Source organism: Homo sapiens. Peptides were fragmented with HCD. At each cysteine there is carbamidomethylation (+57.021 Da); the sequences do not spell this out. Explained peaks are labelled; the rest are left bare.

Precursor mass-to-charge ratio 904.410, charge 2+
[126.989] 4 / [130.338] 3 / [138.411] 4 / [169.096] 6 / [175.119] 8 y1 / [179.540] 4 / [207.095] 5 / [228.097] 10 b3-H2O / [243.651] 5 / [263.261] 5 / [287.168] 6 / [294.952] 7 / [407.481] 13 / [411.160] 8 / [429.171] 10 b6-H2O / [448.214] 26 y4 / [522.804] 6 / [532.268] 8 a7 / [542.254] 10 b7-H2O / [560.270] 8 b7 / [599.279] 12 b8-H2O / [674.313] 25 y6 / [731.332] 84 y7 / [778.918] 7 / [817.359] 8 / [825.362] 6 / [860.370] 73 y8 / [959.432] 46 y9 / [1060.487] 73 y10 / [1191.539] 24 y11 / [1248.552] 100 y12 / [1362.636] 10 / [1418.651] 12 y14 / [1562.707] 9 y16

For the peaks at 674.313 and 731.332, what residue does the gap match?
Measured gap 57.019 versus residue mass 57.021: a match to glycine (G).

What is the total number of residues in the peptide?
Its length is 19 residues.

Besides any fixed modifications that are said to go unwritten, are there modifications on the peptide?
No, nothing to report.

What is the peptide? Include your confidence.
SSASGGLGMTVEGPEGSER (firm, 99%)

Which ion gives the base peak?
The ion y12 accounts for m/z 1248.552: the last 12 residues (GMTVEGPEGSER), charge 1+.